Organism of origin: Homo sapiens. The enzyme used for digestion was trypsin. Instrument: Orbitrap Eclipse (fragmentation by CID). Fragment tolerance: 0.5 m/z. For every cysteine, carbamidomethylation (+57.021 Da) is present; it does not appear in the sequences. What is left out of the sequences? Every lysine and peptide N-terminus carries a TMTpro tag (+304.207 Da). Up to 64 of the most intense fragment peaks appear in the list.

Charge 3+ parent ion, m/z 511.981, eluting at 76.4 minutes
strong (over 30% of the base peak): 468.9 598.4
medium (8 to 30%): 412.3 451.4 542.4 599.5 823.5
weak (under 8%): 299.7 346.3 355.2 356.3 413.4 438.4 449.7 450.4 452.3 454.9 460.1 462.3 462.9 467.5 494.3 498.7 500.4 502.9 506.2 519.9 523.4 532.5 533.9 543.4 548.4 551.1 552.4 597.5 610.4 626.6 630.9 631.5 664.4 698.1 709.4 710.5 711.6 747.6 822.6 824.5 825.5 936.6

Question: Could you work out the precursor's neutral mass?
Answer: From (m/z − 1.00728) × 3 we get 1532.921 Da.

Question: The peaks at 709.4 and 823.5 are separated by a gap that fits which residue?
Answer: Taking the difference yields 114.1, in agreement with asparagine (N), residue mass 114.0.

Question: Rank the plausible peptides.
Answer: AFSVNIFK (prob. 99%)

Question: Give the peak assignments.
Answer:
299.7 → y2(2+)
356.3 → y3(2+)
412.3 → b5(2+)
451.4 → y1
452.3 → y1 iso1
468.9 → b6(2+)
542.4 → b7(2+)
598.4 → y2
599.5 → y2 iso1
709.4 → b4
710.5 → b4 iso1
823.5 → b5
824.5 → b5 iso1
936.6 → b6

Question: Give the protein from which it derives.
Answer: Lysosome-associated membrane glycoprotein 1 (LAMP1, P11279), residues 349 to 356.

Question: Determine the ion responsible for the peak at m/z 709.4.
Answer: The peak at m/z 709.4 is assigned to b4, which represents the first 4 residues (AFSV), charge 1+.

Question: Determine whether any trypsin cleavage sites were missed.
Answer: Missed sites: 0.